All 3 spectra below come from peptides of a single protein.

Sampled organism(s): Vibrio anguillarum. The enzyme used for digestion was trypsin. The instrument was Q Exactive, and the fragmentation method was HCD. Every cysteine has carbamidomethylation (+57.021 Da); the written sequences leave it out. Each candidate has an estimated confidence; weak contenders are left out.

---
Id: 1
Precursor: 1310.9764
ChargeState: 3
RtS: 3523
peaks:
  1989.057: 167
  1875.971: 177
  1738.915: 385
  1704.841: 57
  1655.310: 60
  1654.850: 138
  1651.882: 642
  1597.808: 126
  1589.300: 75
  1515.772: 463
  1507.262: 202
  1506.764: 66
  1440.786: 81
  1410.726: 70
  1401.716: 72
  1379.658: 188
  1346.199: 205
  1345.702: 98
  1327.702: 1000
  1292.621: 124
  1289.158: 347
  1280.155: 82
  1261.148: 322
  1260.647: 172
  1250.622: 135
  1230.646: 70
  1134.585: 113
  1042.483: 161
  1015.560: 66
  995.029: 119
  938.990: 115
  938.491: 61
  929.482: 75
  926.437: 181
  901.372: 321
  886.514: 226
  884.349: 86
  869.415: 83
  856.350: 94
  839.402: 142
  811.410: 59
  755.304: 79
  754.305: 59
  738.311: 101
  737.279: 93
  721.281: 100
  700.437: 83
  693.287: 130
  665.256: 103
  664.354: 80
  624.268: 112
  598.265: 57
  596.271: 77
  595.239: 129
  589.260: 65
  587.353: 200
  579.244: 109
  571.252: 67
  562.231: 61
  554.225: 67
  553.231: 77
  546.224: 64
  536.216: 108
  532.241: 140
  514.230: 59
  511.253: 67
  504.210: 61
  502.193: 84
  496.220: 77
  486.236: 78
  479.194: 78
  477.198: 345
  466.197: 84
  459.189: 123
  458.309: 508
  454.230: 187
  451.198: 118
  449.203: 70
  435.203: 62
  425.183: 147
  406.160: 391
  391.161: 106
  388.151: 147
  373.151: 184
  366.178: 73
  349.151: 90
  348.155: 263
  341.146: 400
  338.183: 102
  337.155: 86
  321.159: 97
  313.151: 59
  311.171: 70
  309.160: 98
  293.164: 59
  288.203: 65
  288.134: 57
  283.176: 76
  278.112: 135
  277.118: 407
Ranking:
* AFEEFNYPNEIGPGVYDIHSPNIPSQEWIEGLLR, probability 0.99
Peak assignments:
1327.702	y11
1651.882	y14
458.309	y4
1515.772	y27 2+
277.118	internal FE
341.146	internal PNE
406.160	internal FEE
1738.915	y15
1289.158	y23 2+
477.198	b4
1261.148	y22 2+ M+1
901.372	b7
348.155	b3
886.514	y7
1346.199	y24 2+ M+1
1507.262	y27-NH3 2+
587.353	y5
454.230	internal PNEI
373.151	internal EFN-H2O
1875.971	y16
1260.647	y22 2+
1989.057	y17
388.151	internal FEE-H2O
425.183	internal FNY
532.241	internal PGVYD
278.112	internal NY
459.189	b4-H2O
995.029	y17 2+
938.990	y16 2+ M+1
624.268	b5
391.161	internal EFN
338.183	internal IHS
738.311	b6
721.281	b6-NH3
1345.702	y24 2+
884.349	b7-NH3
700.437	y6
1280.155	y23-H2O 2+
1440.786	y12
664.354	y11 2+
486.236	internal WIEG
553.231	internal FEEF
596.271	a5
929.482	y16-H2O 2+
366.178	internal DIH
1401.716	y25-NH3 2+
1230.646	y10
449.203	a4
311.171	internal GPGV
511.253	internal PNEIG
554.225	internal EFNY
1015.560	y8
1506.764	y27-H2O 2+
288.203	y2
504.210	internal YPNE
938.491	y16 2+
313.151	internal PSQ

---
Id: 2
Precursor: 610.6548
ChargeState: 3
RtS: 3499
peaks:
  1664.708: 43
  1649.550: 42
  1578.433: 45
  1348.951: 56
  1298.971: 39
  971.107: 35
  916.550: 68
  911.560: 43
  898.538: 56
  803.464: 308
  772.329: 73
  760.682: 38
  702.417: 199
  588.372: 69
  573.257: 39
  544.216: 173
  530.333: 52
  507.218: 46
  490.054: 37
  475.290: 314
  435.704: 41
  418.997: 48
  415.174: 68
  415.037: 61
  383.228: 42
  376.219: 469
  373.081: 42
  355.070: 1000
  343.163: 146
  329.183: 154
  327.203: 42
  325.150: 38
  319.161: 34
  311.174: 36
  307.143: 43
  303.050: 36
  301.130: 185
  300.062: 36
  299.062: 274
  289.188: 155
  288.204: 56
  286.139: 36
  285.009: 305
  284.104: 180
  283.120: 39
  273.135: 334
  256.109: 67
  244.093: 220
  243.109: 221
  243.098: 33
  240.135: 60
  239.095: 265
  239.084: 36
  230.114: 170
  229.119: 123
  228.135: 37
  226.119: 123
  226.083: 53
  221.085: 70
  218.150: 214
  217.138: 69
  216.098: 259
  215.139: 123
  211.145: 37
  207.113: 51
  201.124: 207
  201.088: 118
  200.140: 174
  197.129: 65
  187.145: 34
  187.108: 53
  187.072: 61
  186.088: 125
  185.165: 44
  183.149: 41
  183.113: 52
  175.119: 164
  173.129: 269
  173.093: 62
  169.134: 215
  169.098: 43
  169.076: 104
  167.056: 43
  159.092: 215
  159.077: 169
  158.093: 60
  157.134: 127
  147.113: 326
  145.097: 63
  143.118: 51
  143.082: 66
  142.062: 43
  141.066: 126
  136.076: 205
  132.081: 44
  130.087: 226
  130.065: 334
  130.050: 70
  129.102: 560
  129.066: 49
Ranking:
* NWNEVEAALTNLVSAAK, probability 0.99
Peak assignments:
129.102	y1-H2O
376.219	y4
273.135	a2
147.113	y1
475.290	y5
803.464	y8
130.087	y1-NH3
159.092	immonium W
218.150	y2
201.124	y2-NH3
702.417	y7
301.130	b2
284.104	b2-NH3
200.140	y2-H2O
544.216	b4
230.114	internal SAA
289.188	y3
329.183	internal LTN
343.163	internal NEV
772.329	b6
588.372	y6
916.550	y9
415.174	b3
145.097	y3 2+
898.538	y9-H2O
327.203	internal NLV
283.120	b2-H2O
325.150	internal NEV-H2O
311.174	internal LTN-H2O

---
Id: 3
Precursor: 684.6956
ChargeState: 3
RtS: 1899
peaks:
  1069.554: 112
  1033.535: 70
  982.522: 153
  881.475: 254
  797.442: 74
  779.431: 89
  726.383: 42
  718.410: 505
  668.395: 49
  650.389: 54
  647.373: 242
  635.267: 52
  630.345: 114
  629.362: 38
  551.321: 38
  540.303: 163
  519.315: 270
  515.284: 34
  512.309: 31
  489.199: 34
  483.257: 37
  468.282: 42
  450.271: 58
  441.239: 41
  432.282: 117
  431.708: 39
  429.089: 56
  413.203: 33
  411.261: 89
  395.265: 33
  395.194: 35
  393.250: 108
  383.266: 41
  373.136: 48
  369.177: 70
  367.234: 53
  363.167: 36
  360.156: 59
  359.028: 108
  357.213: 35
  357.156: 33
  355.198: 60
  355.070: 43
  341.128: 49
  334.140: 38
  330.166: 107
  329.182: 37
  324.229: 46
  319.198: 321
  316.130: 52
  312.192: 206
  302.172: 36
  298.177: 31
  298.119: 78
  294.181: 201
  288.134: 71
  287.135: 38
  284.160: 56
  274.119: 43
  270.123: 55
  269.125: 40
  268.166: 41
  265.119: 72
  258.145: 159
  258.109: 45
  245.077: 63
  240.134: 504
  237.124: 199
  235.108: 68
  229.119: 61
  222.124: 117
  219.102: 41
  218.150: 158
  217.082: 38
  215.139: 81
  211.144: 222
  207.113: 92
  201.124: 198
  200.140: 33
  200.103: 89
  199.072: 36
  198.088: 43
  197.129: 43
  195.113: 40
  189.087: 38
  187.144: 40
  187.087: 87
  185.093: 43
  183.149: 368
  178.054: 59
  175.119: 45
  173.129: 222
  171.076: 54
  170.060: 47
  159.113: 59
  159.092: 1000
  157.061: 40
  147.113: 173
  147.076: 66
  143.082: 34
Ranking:
* EKPITVEWSTYAQSLTAK, probability 0.99
Peak assignments:
159.092	immonium W
718.410	y7
240.134	b2-H2O
183.149	internal PI-CO
319.198	y3
519.315	y5
881.475	y8
647.373	y6
211.144	internal PI
312.192	internal PIT
294.181	internal PIT-H2O
237.124	internal TY-CO
201.124	y2-NH3
147.113	y1
540.303	internal PITVE
258.145	b2
218.150	y2
982.522	y9
432.282	y4
630.345	y6-NH3
1069.554	y10
330.166	internal TVE
207.113	internal YA-CO
200.103	internal AQ
411.261	internal PITV
779.431	b7-H2O
215.139	internal IT
298.119	internal EW-H2O
797.442	b7
265.119	internal TY
288.134	internal EW-CO
235.108	internal YA
229.119	internal VE
355.198	b3
450.271	b4-H2O
171.076	internal ST-H2O
650.389	b6-H2O
316.130	internal EW
668.395	b6
197.129	internal IT-H2O
274.119	internal WS
468.282	b4
726.383	internal PITVEW
441.239	y8 2+
187.144	internal IT-CO
269.125	internal AQS-H2O
287.135	internal AQS
629.362	y6-H2O
551.321	b5-H2O
189.087	internal ST
329.182	internal QSL
483.257	b8-H2O 2+
363.167	internal YAQ
302.172	y3-NH3
200.140	y2-H2O

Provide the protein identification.
5-methyltetrahydropteroyltriglutamate--homocysteine methyltransferase (metE, A0A289GBF6).

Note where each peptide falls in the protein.
EKPITVEWSTYAQSLTAK (534-551), AFEEFNYPNEIGPGVYDIHSPNIPSQEWIEGLLR (681-714), NWNEVEAALTNLVSAAK (737-753).

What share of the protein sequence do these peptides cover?
69 of 764 residues covered (9%).